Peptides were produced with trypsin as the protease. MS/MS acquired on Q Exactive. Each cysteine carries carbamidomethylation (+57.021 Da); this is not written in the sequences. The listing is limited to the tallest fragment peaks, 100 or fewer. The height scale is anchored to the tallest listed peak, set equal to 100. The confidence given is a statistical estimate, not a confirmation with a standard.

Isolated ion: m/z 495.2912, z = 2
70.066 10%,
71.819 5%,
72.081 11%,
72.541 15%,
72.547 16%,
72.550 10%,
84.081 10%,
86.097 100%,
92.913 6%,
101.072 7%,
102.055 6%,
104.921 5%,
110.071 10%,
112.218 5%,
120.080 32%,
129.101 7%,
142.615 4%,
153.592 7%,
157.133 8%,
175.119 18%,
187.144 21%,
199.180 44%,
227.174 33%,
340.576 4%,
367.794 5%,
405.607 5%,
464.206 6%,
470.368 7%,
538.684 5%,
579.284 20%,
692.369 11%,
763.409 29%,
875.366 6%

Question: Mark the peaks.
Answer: 86.097 -> immonium L/I; 102.055 -> immonium E; 120.080 -> immonium F; 175.119 -> y1; 199.180 -> a2; 227.174 -> b2; 579.284 -> y5; 692.369 -> y6; 763.409 -> y7

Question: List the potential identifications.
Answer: LLAIGAFER - 99%

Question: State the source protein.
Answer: tRNA pseudouridine synthase B (truB, A0A0K2GIZ8), residues 298 to 306.

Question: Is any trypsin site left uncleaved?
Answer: No, none.